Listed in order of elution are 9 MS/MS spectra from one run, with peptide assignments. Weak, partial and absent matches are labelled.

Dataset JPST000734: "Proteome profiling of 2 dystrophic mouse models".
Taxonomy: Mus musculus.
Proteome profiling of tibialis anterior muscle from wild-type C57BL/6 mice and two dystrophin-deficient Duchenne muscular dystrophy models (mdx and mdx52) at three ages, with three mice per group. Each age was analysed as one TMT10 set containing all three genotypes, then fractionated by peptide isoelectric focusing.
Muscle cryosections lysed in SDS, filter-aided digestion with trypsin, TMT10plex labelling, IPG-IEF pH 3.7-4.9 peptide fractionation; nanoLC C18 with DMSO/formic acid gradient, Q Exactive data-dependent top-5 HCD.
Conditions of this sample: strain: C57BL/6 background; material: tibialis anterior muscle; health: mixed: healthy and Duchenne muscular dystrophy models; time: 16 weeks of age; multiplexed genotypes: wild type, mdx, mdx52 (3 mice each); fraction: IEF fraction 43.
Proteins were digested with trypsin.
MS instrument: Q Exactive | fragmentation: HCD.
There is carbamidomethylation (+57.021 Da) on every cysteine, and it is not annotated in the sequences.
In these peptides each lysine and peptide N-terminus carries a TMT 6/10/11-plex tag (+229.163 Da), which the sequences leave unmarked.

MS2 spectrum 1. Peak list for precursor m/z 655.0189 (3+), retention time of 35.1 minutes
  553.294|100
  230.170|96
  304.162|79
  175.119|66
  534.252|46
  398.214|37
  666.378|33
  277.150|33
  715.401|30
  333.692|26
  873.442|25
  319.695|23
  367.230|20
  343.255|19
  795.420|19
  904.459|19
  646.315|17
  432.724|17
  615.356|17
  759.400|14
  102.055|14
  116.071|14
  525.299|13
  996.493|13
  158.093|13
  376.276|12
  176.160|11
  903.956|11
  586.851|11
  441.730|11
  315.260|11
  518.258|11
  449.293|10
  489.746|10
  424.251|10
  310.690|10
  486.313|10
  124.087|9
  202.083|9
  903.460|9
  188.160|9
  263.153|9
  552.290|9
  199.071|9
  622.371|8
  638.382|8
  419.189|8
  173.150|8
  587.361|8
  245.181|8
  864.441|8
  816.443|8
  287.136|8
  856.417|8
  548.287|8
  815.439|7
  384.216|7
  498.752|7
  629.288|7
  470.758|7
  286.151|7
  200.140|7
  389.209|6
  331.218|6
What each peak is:
y(1)	175.119
y(2)	304.162
y(4)	534.252
b(1)	343.255
b(2)	486.313
b(3)	615.356
b(5)	815.439
b(6)++	586.851
b(7)++	622.371
b(9)++	715.401
y(1)-NH3	158.093
y(2)-H2O	286.151
y(2)-NH3	287.136
a(1)	315.260
a(3)	587.361
imm(E)	102.055
tag ion	230.170
Possible peptides:
* LE[+14.0157]EAEKAADE[+14.0157]SER	0.85
Calculated mass: 1962.0311 Da
Backbone bonds with an ion: 9 of 12
Measured neutral mass: 1962.035 Da

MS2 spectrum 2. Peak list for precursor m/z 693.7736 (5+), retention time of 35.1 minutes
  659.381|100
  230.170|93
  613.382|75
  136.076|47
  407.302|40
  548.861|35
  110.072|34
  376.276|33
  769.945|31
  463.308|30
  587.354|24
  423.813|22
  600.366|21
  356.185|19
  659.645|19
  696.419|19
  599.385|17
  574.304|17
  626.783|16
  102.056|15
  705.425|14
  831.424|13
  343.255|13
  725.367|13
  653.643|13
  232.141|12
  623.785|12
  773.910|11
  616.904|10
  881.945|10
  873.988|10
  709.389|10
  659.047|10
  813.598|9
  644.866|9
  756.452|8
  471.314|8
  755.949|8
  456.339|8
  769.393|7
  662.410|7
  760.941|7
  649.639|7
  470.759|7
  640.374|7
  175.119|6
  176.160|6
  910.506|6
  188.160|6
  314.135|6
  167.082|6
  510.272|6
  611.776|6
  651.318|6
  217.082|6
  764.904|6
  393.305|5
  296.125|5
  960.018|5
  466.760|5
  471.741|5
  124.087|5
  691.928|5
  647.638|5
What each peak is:
y(1)	376.276
y(2)	463.308
y(3)	600.366
y(6)++	587.354
y(7)++	644.866
y(8)++	709.389
y(9)++	773.910
y(10)++	831.424
y(11)++	881.945
b(1)	343.255
b(2)	456.339
b(3)	813.598
b(3)++	407.302
b(6)++	548.861
b(7)++	613.382
b(9)++	705.425
b(10)++	769.945
y(9)-H2O++	764.904
b(9)-H2O++	696.419
b(10)-H2O++	760.941
int. SE	217.082
int. EPS-H2O	296.125
int. EPS	314.135
imm(E)	102.056
imm(H)	110.072
imm(Y)	136.076
tag ion	230.170
Possible peptides:
* LLKPGEEPSEYTDEEDTKDHSK with an M+1 precursor	0.99
Calculated mass: 3462.8177 Da
Backbone bonds with an ion: 16 of 21
Measured neutral mass: 3463.832 Da (M+1 peak)

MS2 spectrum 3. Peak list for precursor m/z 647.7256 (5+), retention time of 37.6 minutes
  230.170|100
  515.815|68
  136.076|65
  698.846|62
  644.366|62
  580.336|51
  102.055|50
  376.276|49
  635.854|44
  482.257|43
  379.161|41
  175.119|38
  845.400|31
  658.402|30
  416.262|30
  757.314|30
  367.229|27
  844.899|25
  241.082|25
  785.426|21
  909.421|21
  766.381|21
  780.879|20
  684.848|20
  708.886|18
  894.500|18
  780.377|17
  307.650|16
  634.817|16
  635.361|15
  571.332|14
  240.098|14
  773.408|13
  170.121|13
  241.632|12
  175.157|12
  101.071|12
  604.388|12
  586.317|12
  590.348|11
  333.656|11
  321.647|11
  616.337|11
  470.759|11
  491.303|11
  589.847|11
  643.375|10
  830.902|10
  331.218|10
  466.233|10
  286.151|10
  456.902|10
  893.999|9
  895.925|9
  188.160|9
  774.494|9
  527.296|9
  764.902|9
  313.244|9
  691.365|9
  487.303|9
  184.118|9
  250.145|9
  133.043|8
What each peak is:
y(1)	175.119
y(3)	416.262
y(5)	616.337
y(6)++	487.303
y(7)++	515.815
y(8)++	580.336
y(9)++	644.366
y(10)++	708.886
y(11)++	773.408
b(1)	367.229
b(1)++	184.118
b(2)	482.257
b(2)++	241.632
b(3)++	321.647
b(4)	757.314
b(4)++	379.161
b(8)++	634.817
b(9)++	698.846
b(9)+++	466.233
b(10)++	780.377
b(11)++	844.899
b(12)++	909.421
y(2)-NH3	286.151
y(4)-H2O	527.296
y(8)-H2O++	571.332
y(9)-H2O++	635.361
y(9)-NH3++	635.854
imm(Q)	101.071
imm(E)	102.055
imm(C(cam))	133.043
imm(Y)	136.076
tag ion	230.170
b(10)++ 13C	780.879
b(11)++ 13C	845.400
Possible peptides:
* HDCDLLREQYEEEQEGKAELQR with an M+1 precursor	0.99
Calculated mass: 3232.5824 Da
Backbone bonds with an ion: 16 of 21
Measured neutral mass: 3233.592 Da (M+1 peak)

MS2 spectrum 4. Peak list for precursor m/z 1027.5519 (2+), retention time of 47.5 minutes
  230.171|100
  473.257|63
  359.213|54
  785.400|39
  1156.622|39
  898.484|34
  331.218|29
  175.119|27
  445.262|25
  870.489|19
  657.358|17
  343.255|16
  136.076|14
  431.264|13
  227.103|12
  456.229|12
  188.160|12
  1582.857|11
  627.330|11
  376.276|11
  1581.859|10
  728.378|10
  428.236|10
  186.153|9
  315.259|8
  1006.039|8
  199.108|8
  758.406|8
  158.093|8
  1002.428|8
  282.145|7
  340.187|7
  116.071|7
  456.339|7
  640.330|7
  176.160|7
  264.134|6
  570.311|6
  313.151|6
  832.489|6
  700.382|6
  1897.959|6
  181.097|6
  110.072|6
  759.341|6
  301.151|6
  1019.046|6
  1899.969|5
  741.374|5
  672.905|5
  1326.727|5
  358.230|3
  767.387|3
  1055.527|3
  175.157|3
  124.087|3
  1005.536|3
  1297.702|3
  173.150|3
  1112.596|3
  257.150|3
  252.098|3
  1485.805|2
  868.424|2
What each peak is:
y(1)	175.119
y(3)	431.264
y(5)	657.358
y(6)	758.406
y(10)	1156.622
y(12)	1326.727
y(15)	1581.859
b(1)	359.213
b(2)	473.257
b(3)	570.311
b(4)	627.330
b(5)	728.378
b(6)	785.400
b(7)	898.484
y(1)-NH3	158.093
y(2)-NH3	301.151
y(5)-NH3	640.330
y(6)-NH3	741.374
b(2)-NH3	456.229
b(6)-H2O	767.387
a(1)	331.218
a(2)	445.262
a(5)	700.382
a(7)	870.489
precursor-NH3++	1019.046
int. PT-H2O	181.097
int. PT	199.108
int. PE	227.103
int. IE[+14.0157]	257.150
int. PGTG	313.151
int. PEI	340.187
tag ion	230.171
y(15) 13C	1582.857
Possible peptides:
* ENPGTGIPTTVTPEIE[+14.0157]R	0.90
Calculated mass: 2053.0894 Da
Backbone bonds with an ion: 11 of 16
Measured neutral mass: 2053.089 Da

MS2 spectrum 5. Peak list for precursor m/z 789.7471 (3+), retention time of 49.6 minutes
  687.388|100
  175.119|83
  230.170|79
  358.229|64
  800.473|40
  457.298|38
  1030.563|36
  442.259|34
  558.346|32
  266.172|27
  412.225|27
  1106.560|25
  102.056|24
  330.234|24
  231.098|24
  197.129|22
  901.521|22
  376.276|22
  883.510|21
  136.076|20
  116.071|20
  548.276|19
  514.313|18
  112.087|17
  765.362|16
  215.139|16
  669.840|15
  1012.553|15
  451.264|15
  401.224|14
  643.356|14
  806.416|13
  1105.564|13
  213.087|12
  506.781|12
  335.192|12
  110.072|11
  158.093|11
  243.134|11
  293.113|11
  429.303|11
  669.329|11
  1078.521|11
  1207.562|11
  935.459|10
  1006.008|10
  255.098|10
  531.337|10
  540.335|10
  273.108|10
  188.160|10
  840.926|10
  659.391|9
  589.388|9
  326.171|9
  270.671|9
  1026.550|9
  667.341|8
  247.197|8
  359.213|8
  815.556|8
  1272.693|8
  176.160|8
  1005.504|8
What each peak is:
y(1)	175.119
y(4)	531.337
y(4)++	266.172
y(6)++	412.225
y(8)++	548.276
y(13)++	840.926
y(16)++	1005.504
b(1)	358.229
b(2)	457.298
b(3)	558.346
b(4)	687.388
b(5)	800.473
b(6)	901.521
b(7)	1030.563
b(9)	1272.693
y(1)-NH3	158.093
y(3)-NH3	401.224
y(4)-NH3	514.313
y(5)-NH3	643.356
y(6)-NH3	806.416
y(7)-NH3	935.459
y(8)-NH3	1078.521
y(9)-NH3	1207.562
b(3)-H2O	540.335
b(6)-H2O	883.510
b(7)-H2O	1012.553
a(1)	330.234
a(2)	429.303
a(4)	659.391
int. IT-H2O	197.129
int. TE-H2O	213.087
int. IT	215.139
int. TE	231.098
int. EI	243.134
int. EE[+14.0157]-H2O	255.098
int. EE[+14.0157]	273.108
int. EY	293.113
imm(E)	102.056
imm(R-NH3)	112.087
imm(Y)	136.076
tag ion	230.170
y(16)++ 13C	1006.008
Possible peptides:
* QVTEITEIEE[+14.0157]EYEISRR	0.80
* QVTEITEIEEE[+14.0157]YEISRR	0.10
Measured neutral mass: 2366.219 Da

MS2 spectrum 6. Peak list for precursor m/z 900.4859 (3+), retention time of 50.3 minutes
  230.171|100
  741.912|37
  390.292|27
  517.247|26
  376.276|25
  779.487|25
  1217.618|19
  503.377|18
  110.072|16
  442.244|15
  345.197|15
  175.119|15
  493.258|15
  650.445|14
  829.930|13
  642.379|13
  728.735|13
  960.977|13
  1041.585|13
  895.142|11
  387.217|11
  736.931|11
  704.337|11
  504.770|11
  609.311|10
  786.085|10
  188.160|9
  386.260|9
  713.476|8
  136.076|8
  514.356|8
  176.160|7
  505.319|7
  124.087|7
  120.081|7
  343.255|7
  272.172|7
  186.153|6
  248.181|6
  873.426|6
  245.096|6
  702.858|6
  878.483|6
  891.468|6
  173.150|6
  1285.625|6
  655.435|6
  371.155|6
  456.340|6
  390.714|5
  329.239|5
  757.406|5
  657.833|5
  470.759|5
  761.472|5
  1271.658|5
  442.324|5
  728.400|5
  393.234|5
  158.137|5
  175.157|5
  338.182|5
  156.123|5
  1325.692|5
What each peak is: nothing assigned
Possible peptides: not identified
Measured neutral mass: 2698.436 Da

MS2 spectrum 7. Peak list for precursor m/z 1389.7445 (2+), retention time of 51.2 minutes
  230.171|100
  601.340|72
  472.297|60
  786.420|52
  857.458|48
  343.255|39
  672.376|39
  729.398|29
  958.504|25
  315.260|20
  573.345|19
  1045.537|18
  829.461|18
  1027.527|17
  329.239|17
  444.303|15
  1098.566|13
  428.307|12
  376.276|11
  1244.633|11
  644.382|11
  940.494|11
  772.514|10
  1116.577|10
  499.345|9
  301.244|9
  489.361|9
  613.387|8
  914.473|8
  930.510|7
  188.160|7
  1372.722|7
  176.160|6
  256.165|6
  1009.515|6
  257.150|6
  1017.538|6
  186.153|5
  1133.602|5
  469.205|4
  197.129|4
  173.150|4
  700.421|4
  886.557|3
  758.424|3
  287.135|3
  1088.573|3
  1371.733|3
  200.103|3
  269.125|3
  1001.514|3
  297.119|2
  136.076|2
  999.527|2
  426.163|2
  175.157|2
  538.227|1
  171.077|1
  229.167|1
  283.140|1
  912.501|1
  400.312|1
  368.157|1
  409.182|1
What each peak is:
y(1)	376.276
y(2)	489.361
y(5)	772.514
y(6)	886.557
b(1)	329.239
b(2)	428.307
b(3)	499.345
b(4)	613.387
b(5)	700.421
a(1)	301.244
a(2)	400.312
imm(Y)	136.076
tag ion	230.171
Possible peptides:
* VVANSPANADYQ[+0.9840]ERFNPSVLK	0.55
* VVANSPAN[+0.9840]ADYQERFNPSVLK	0.20
* VVANSPANADYQERFNPSVLK with an M+1 precursor	0.05
Measured neutral mass: 2777.474 Da

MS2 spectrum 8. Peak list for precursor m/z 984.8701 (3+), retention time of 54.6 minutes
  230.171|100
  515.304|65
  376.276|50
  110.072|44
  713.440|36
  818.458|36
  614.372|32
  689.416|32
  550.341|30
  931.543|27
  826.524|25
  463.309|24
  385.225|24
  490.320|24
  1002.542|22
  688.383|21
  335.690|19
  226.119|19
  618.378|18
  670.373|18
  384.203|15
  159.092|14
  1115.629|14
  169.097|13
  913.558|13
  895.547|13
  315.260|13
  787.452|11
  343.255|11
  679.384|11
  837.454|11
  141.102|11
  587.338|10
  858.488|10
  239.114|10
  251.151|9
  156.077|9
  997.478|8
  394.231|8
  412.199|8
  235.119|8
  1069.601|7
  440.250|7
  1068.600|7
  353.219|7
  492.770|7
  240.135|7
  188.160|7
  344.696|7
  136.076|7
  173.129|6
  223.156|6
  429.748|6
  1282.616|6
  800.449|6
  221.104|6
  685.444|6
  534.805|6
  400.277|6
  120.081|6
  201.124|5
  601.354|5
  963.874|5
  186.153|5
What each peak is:
y(1)	376.276
y(2)	490.320
y(3)	618.378
y(4)	689.416
y(5)	818.458
y(6)	931.543
y(7)	1068.600
y(7)++	534.805
b(1)	343.255
b(2)	400.277
b(3)	515.304
b(4)	614.372
b(5)	713.440
b(6)	826.524
b(7)	913.558
y(3)-NH3	601.354
y(5)-H2O	800.449
b(7)-H2O	895.547
a(1)	315.260
a(5)	685.444
int. LS-CO	173.129
int. LS	201.124
int. TH-H2O	221.104
int. HL-CO	223.156
int. TH	239.114
int. HL	251.151
imm(H)	110.072
tag ion	230.171
y(7) 13C	1069.601
Possible peptides:
* IGDVVLSID[-18.0106]GISAQGM[+15.9949]THLEAQNK	0.60
* IGDVVLSIDGIS[-18.0106]AQGM[+15.9949]THLEAQNK	0.25
Measured neutral mass: 2951.588 Da

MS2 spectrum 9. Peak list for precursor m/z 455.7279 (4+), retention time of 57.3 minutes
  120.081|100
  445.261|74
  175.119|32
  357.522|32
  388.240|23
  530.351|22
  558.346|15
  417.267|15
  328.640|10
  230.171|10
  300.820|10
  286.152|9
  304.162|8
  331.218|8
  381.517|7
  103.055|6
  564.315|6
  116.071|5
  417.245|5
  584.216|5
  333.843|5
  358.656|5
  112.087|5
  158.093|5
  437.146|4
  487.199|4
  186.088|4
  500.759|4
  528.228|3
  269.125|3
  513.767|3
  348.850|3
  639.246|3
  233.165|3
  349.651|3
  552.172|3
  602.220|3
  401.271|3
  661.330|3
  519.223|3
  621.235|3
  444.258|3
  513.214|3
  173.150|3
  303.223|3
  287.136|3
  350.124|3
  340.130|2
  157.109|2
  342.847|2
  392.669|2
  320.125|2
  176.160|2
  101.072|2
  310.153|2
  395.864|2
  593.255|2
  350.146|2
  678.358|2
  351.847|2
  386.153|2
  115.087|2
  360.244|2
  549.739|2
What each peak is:
y(1)	175.119
y(2)	304.162
y(3)	417.245
y(4)	564.315
y(5)	678.358
b(1)	331.218
b(2)	388.240
b(3)	445.261
b(4)	558.346
y(1)-H2O	157.109
y(1)-NH3	158.093
y(2)-H2O	286.152
y(2)-NH3	287.136
y(5)-NH3	661.330
a(1)	303.223
a(2)	360.244
a(3)	417.267
a(4)	530.351
int. GQ	186.088
imm(Q)	101.072
imm(R-NH3)	112.087
imm(F)	120.081
tag ion	230.171
Possible peptides:
* TGGLFGQVDNFLER, carrying a calcium ion in place of two protons (+37.947 Da) at an undetermined site	0.90
Measured neutral mass: 1818.882 Da